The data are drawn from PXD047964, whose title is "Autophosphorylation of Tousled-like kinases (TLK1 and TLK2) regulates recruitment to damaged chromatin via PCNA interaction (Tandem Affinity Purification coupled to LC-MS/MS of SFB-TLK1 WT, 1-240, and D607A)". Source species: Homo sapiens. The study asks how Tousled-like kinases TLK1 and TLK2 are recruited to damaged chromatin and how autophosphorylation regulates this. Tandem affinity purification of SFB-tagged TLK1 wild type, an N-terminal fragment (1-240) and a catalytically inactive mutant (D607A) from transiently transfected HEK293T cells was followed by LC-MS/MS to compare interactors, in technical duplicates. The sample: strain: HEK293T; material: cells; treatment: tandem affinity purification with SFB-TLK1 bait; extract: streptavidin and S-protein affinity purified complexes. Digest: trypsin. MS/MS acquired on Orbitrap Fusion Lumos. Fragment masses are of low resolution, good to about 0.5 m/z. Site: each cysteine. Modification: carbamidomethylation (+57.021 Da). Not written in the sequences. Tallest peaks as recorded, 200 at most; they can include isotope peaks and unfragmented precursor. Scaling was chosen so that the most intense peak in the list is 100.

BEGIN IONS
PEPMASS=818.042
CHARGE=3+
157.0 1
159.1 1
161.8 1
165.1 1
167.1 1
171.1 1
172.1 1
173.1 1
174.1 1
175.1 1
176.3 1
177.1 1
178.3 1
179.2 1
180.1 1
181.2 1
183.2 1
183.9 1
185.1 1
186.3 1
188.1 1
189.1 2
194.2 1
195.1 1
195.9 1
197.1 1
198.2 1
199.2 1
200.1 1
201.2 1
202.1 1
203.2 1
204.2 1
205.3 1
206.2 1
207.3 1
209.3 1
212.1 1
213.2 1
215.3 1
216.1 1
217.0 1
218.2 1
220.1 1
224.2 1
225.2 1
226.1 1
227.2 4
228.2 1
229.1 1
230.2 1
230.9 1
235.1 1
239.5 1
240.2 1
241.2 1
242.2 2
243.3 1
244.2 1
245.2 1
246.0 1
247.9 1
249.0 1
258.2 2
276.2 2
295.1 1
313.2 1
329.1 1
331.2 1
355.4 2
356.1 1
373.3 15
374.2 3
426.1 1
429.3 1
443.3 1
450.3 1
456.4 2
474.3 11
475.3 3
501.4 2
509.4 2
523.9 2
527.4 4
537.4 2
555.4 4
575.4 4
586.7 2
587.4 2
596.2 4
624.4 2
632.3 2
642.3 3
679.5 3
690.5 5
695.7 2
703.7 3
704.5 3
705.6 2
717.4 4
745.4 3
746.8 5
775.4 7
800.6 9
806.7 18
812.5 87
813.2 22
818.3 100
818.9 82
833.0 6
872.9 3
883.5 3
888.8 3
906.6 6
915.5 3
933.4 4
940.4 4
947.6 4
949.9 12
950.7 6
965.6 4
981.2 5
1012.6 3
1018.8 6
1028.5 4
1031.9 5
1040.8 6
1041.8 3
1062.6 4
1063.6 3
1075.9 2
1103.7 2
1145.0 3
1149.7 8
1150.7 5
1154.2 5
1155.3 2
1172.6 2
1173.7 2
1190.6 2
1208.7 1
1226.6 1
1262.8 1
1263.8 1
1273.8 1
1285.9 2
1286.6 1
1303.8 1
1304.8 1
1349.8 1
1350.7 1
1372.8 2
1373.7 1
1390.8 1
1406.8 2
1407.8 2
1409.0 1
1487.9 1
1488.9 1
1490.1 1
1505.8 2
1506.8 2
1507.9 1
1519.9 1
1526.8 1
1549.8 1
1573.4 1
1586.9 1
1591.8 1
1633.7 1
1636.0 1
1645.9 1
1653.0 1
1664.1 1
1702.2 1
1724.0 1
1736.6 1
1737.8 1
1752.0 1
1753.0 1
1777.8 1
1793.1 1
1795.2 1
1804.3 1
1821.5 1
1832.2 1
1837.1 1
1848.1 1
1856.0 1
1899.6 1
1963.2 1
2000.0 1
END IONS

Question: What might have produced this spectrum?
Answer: ESSNHSFGSLGSLSDKESETPEK
Confidence: 0.99

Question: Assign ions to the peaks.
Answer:
373.3  y3
474.3  y4
690.5  y6
947.6  y8
1062.6  y9
1149.7  y10
575.4  y10++
1406.8  y13
949.9  y18++
642.3  b6
933.4  b9
523.9  b10++
1103.7  b11
1190.6  b12
596.2  b12++
1040.8  b20++
258.2  y2-H2O
456.4  y4-H2O
537.4  b5-H2O
624.4  b6-H2O
915.5  b9-H2O
1028.5  b10-H2O
1172.6  b12-H2O
189.1  a2
812.5  parent-H2O+++
374.2  y3 M+1
475.3  y4 M+1
1063.6  y9 M+1
1150.7  y10 M+1
1173.7  b12-H2O M+1
1407.8  y13 M+1